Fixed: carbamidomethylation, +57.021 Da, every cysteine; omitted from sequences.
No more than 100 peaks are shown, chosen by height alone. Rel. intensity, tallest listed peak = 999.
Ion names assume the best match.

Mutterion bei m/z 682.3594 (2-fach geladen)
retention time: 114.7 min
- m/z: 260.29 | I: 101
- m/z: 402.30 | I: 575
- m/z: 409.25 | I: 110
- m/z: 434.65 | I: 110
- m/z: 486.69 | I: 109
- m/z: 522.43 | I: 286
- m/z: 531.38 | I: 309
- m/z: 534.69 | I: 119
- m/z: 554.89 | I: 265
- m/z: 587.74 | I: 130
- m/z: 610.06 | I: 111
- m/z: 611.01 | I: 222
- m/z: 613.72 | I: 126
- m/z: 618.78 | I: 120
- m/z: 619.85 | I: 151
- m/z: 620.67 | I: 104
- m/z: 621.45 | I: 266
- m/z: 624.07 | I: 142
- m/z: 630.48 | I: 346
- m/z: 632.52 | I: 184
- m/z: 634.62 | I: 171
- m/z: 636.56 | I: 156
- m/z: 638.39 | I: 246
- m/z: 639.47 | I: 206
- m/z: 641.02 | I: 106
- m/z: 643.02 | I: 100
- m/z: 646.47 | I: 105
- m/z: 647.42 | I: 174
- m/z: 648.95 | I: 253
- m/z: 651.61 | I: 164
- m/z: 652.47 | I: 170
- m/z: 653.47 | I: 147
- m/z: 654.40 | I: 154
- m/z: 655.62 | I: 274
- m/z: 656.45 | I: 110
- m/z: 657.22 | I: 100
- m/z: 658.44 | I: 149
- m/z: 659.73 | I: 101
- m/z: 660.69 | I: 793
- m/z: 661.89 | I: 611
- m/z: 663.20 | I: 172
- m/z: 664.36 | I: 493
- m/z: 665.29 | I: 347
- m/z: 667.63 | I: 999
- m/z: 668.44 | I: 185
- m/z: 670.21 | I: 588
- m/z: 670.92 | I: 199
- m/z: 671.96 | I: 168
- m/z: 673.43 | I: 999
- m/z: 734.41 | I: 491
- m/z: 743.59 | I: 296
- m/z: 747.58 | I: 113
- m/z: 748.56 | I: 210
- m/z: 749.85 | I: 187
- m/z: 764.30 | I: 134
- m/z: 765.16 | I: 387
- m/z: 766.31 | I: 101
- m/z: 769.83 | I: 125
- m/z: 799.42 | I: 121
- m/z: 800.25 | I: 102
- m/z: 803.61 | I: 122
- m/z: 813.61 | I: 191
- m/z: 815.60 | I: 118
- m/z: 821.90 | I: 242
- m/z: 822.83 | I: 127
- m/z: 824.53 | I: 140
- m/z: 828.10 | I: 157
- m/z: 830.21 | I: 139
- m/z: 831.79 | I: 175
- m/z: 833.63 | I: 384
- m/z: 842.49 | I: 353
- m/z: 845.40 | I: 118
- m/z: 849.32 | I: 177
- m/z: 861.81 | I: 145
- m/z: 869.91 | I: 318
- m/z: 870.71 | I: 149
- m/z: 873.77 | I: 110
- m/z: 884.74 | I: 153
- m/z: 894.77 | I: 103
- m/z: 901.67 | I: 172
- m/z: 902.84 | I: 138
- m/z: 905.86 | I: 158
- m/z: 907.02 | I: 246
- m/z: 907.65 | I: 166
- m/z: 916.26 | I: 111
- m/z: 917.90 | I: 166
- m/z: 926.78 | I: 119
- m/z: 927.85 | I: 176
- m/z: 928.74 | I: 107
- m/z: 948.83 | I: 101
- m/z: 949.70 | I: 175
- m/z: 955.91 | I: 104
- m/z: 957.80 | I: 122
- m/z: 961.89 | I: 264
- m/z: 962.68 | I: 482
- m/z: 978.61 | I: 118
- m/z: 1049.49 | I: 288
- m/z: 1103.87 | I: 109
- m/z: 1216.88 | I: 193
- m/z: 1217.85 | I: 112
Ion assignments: 402.30 y4 | 409.25 b3 | 522.43 b4 | 531.38 y5 | 621.45 b5 | 630.48 y6 | 673.43 precursor-H2O^2 | 734.41 b6 | 743.59 y7 | 815.60 b7-H2O | 833.63 b7 | 842.49 y8 | 962.68 b8 | 1049.49 b9
Suggested sequence: [+43.0058]-SDYLVIVESPAK, strong, 90%
Modified residues: carbamylation on the N-terminus | Theoretical neutral mass: 1362.7031 Da | Error: +0.8 ppm | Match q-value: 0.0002 | Protein match: DNA topoisomerase 1 (topA, P39814) | Protein's organism: Bacillus subtilis | Precursor neutral mass: 1362.704 Da | Residues the ladder does not order: S1-Y3, P10-K12

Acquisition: The sample analysed here came from Bacillus subtilis subsp. subtilis str. 168. Sample conditions: strain: 168 trp+; material: cells; extract: Lys-C digest; method: LTQ Orbitrap Elite, CID. Which fragmentation method? CID. Fragment m/z values are accurate only to about 0.5.